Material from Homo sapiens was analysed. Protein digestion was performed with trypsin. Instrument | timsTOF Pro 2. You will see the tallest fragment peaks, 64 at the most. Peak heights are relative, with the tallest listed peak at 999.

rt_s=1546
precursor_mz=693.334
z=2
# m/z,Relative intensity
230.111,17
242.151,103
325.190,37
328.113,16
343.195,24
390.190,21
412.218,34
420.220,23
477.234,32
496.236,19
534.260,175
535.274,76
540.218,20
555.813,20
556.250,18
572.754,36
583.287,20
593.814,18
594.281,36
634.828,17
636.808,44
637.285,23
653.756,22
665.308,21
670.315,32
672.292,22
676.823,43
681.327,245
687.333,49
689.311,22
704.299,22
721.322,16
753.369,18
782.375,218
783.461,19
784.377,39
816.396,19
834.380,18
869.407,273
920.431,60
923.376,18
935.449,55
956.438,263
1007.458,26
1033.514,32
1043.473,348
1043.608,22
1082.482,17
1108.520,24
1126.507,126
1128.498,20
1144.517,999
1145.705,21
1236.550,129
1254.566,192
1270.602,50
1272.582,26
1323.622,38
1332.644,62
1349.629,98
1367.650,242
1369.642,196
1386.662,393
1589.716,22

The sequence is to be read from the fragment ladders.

The precursor ion at m/z 693.334 carries charge 2+, so its neutral mass is 1384.653 Da.

In the y series, reading runs from the C-terminus and begins at water plus a proton (19.018):
y 420.220: +401.202 = a gap (residues unknown)
y 477.234: +57.014 = G
y 534.260: +57.026 = G
y 681.327: +147.067 = F
y 782.375: +101.048 = T
y 869.407: +87.032 = S
y 956.438: +87.031 = S
y 1043.473: +87.035 = S
y 1144.517: +101.044 = T
y 1272.582: +128.065 = Q
Between the last y ion and the whole peptide (MH+): 113.08 = L/I

b series from the N-terminal end, starting value H+ (1.007):
b2 242.151: +241.144 = tentatively L/I + Q, order unknown
b3 343.195: +101.044 = T

What the steps support is LQTSSSTFGG[gap 401.202]; they leave the rest open. Each L may be isoleucine.

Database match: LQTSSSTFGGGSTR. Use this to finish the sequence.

GSTR accounts for the 401.202 gap (calc. 401.202).
Total: 1384.658 Da calculated, 1384.653 Da from the precursor.

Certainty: near certain
Peak annotations:
- 230.111: internal QT
- 242.151: b2
- 325.190: b3-H2O
- 343.195: b3
- 412.218: b4-H2O
- 420.220: y4
- 477.234: y5
- 534.260: y6
- 572.754: y12++
- 681.327: y7
- 687.333: b7-H2O
- 782.375: y8
- 869.407: y9
- 956.438: y10
- 1043.473: y11
- 1126.507: y12-H2O
- 1144.517: y12
- 1254.566: y13-H2O
- 1272.582: y13